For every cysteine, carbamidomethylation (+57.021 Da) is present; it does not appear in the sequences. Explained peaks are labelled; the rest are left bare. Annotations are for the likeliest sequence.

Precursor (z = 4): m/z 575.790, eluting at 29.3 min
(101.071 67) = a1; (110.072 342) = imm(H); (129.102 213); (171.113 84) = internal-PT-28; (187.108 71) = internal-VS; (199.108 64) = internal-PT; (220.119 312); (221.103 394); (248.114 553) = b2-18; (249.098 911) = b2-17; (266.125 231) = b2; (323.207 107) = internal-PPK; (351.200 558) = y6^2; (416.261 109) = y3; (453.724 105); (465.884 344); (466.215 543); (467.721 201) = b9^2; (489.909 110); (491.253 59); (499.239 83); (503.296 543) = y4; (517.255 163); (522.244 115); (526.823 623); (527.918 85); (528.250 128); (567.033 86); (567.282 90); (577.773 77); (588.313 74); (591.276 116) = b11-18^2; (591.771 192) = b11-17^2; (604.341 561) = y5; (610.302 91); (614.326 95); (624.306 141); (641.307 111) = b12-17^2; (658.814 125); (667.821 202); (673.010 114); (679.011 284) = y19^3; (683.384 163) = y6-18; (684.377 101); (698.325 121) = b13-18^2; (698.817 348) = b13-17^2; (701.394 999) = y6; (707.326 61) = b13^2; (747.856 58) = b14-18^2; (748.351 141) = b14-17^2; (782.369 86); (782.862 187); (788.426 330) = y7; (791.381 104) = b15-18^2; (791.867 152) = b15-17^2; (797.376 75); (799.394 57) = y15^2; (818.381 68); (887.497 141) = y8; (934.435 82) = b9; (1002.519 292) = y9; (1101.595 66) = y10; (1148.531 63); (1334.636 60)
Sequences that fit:
  QHPPKDSSGQHVDVSPTSQRL	99%
Calculated monoisotopic mass: 2299.1305 Da; Share of listed intensity explained: 62%; Bonds covered: 11 of 20; Protein: Aconitate hydratase, mitochondrial (ACO2, Q99798); Species: Homo sapiens

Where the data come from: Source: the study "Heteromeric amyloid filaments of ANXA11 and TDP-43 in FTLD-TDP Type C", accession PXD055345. In terms of species, the sample is from Homo sapiens. Recorded for this sample: material: prefrontal cortex, sarkosyl-insoluble filament extract; clinical group: FTLD-TDP type C; extract: sarkosyl-insoluble, chymotrypsin digest; fraction: 2. Enzyme: chymotrypsin. Note that the data were acquired on Q Exactive Plus with HCD fragmentation.